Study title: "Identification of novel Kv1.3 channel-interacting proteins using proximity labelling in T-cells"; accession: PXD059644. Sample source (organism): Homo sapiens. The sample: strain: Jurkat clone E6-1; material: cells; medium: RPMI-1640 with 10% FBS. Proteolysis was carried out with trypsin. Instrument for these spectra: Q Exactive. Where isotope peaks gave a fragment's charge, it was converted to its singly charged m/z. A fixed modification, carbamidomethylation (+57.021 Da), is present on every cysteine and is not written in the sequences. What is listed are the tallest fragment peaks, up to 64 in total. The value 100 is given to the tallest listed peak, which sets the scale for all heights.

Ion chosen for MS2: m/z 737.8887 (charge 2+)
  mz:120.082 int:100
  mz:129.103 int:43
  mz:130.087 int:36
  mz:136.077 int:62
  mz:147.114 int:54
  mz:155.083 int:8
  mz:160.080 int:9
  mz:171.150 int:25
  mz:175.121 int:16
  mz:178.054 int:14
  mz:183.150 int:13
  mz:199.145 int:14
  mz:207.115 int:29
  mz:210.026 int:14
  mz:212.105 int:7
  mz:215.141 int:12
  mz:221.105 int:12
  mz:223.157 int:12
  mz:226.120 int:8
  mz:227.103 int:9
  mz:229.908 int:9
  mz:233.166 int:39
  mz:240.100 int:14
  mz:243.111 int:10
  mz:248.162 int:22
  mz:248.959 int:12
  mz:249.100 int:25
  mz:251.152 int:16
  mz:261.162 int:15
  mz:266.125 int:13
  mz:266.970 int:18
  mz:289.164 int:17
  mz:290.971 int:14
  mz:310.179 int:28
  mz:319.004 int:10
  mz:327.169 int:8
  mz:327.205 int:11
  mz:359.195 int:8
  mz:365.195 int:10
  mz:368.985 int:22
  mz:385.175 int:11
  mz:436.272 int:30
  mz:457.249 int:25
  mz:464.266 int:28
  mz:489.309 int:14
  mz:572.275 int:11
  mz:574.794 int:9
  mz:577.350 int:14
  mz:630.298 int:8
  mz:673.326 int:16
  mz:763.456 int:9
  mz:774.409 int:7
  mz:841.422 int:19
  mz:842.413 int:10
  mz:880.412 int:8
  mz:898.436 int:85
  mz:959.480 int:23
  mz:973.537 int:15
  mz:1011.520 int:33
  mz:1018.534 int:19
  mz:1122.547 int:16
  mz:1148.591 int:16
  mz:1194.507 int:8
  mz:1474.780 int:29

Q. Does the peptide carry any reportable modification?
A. None.

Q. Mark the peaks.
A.
y1	147.114
y2	310.179
y3	457.249
y4	572.275
y5	673.326
y7	841.422
y8	898.436
y9	1011.520
y10	1148.591
y10++	574.794
b2	199.145
b3	327.205
b4	464.266
b5	577.350
b10	1018.534
y1-H2O	129.103
y1-NH3	130.087
a2	171.150
a4	436.272
prec	1474.780
int GP	155.083
int HL-CO	223.157
int GPA	226.120
int HL	251.152
int QH	266.125
int GPAT	327.169
int VQH	365.195
int PATD	385.175
imm(F)	120.082
imm(Y)	136.077

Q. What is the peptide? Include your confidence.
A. VVQHLGPATDFYK
Estimated confidence: 0.99